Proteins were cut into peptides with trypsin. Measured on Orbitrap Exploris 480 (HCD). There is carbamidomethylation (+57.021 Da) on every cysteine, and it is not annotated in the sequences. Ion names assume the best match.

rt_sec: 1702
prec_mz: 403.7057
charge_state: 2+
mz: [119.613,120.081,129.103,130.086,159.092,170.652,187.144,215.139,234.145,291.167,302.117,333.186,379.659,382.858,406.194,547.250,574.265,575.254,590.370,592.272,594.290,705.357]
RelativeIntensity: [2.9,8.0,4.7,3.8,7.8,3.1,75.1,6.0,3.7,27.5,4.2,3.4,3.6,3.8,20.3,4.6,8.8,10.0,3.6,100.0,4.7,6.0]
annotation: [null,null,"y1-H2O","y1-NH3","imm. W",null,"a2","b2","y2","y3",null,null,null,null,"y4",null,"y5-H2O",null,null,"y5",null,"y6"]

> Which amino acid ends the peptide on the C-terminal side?
The residue is lysine (K).

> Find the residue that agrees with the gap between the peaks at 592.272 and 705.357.
The interval measures 113.085 and matches leucine or isoleucine (L/I), residue mass 113.084.

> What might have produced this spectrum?
TIWDGSK
Posterior probability: 99%
Not ruled out: none found

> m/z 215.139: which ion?
The signal at m/z 215.139 corresponds to b2, namely the first 2 residues (TI), charge 1+.

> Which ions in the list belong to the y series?
y2, y3, y4, y5 and y6.